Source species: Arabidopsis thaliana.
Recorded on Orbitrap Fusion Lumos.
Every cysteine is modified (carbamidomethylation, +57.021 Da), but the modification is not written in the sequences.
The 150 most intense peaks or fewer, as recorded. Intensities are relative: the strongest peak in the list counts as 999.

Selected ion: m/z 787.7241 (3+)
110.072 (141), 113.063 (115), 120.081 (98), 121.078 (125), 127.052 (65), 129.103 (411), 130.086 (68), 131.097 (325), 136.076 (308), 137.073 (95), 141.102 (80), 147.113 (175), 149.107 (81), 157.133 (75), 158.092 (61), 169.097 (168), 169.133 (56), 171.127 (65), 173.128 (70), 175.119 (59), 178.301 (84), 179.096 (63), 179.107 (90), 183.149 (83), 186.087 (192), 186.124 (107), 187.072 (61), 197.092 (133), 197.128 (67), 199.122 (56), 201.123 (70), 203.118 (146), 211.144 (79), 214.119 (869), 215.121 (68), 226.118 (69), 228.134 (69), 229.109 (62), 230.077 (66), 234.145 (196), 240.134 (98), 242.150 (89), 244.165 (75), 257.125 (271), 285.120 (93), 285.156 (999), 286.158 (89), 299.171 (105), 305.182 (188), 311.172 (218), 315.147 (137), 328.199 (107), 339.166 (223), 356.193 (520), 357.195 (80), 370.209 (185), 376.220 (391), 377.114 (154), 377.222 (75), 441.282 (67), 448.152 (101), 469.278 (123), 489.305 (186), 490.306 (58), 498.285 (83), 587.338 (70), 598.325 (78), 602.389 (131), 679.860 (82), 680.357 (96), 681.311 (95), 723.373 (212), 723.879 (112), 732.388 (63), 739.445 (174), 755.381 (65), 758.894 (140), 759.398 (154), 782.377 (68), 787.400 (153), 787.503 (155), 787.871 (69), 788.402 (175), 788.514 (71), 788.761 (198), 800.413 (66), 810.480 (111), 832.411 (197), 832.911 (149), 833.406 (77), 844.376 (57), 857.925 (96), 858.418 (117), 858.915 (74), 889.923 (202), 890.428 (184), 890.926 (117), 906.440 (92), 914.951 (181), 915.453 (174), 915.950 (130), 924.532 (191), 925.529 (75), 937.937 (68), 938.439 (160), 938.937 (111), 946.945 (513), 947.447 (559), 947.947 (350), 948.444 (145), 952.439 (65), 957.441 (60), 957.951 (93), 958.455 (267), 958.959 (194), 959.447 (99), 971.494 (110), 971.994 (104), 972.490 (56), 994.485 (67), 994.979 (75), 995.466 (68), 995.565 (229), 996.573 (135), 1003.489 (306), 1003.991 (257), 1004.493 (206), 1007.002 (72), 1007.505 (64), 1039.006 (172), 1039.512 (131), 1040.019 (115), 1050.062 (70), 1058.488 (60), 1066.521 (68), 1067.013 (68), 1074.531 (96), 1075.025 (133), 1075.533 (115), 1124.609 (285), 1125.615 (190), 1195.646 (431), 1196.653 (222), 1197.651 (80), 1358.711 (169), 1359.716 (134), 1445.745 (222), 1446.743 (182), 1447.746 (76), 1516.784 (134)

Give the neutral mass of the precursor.
Taking the proton mass 1.00728 off the m/z and then multiplying by 3 gives 2360.150 Da.

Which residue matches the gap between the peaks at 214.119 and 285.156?
A gap of 71.037 fits alanine (A), residue mass 71.037.

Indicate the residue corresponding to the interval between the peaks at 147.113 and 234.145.
The gap equals 87.032 and corresponds to serine (S), which has a residue mass of 87.032.

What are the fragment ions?
y1 at 147.113 | y2 at 234.145 | y3 at 305.182 | y4 at 376.220 | y5 at 489.305 | y6 at 602.389 | y7 at 739.445 | y8 at 810.480 | y9 at 924.532 | y10 at 995.565 | y10++ at 498.285 | y11 at 1124.609 | y12 at 1195.646 | y12++ at 598.325 | y13 at 1358.711 | y13++ at 679.860 | y14 at 1445.745 | y14++ at 723.373 | y15 at 1516.784 | y15++ at 758.894 | y16++ at 832.411 | y17++ at 889.923 | y18++ at 946.945 | y20++ at 1039.006 | y21++ at 1074.531 | b2 at 214.119 | b3 at 285.156 | b4 at 356.193 | b5 at 469.278 | y1-H2O at 129.103 | y1-NH3 at 130.086 | y16-CH4SO++ at 800.413 | y17-CH4SO++ at 857.925 | y18-CH4SO++ at 914.951 | y18-H2O++ at 937.937 | y18-NH3++ at 938.439 | y19-H2O++ at 994.485 | y20-CH4SO++ at 1007.002 | b2-NH3 at 197.092 | b4-NH3 at 339.166 | a2 at 186.124 | a4 at 328.199 | a5 at 441.282 | internal NA-CO at 158.092 | internal NA at 186.087 | internal IN at 228.134 | internal ND at 230.077 | internal NAA at 257.125 | internal AIN at 299.171 | internal NAAI at 370.209 | internal NDM[Oxidation] at 377.114 | internal NDM[Oxidation]A at 448.152 | Imm-H at 110.072 | Imm-Y at 136.076 | b2 iso1 at 215.121 | b3 iso1 at 286.158 | b4 iso1 at 357.195 | y4 iso1 at 377.222 | y5 iso1 at 490.306 | y13++ iso1 at 680.357 | y14++ iso1 at 723.879 | y15++ iso1 at 759.398 | y16++ iso1 at 832.911 | y16++ iso2 at 833.406 | y17-CH4SO++ iso1 at 858.418 | y17-CH4SO++ iso2 at 858.915 | y17++ iso1 at 890.428 | y17++ iso2 at 890.926 | y18-CH4SO++ iso1 at 915.453 | y18-CH4SO++ iso2 at 915.950 | y9 iso1 at 925.529 | y18-NH3++ iso1 at 938.937 | y18++ iso1 at 947.447 | y18++ iso2 at 947.947 | y18++ iso3 at 948.444 | y19-H2O++ iso1 at 994.979 | y19-H2O++ iso2 at 995.466 | y10 iso1 at 996.573 | y20-CH4SO++ iso1 at 1007.505 | y20++ iso1 at 1039.512 | y20++ iso2 at 1040.019 | y21++ iso1 at 1075.025 | y21++ iso2 at 1075.533 | y11 iso1 at 1125.615 | y12 iso1 at 1196.653 | y12 iso2 at 1197.651 | y13 iso1 at 1359.716 | y14 iso1 at 1446.743 | y14 iso2 at 1447.746

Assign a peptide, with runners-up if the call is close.
1. VNAAINDM[Oxidation]ASYAEANAHLIAASK - 99%

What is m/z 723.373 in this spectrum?
It is y14++ at m/z 723.373: the last 14 residues (SYAEANAHLIAASK), charge 2+.

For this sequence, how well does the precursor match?
Calc. m/z 787.7216, error +3.1 ppm.

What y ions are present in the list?
y1, y2, y3, y4, y5, y6, y7, y8, y9, y10, y11, y12, y13, y14, y15, y16, y17, y18, y20 and y21.

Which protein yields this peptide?
SKA complex subunit 1 homolog (At3g60660, Q9LZZ7), residues 175 to 197.